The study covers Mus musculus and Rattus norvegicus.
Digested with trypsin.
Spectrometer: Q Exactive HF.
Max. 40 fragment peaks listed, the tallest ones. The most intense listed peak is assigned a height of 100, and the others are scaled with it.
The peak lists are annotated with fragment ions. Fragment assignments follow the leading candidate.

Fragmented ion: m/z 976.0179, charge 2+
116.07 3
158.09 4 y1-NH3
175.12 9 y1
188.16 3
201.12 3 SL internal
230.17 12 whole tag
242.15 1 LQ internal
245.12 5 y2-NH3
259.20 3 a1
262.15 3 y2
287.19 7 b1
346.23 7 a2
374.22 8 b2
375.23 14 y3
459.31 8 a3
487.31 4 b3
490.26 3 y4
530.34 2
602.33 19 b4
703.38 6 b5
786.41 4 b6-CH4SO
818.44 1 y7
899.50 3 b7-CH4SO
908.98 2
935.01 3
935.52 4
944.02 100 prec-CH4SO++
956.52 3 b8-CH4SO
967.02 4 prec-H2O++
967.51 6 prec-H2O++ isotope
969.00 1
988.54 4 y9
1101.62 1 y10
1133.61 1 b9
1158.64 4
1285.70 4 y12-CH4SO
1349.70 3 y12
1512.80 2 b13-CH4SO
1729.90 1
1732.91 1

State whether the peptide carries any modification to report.
Yes. Present: a TMT 6/10/11-plex tag on the N-terminus and oxidation on M6.

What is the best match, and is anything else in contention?
[+229.1629]-GSLDTM[+15.9949]LGLLQSDLSR
Match confidence: confident, 99%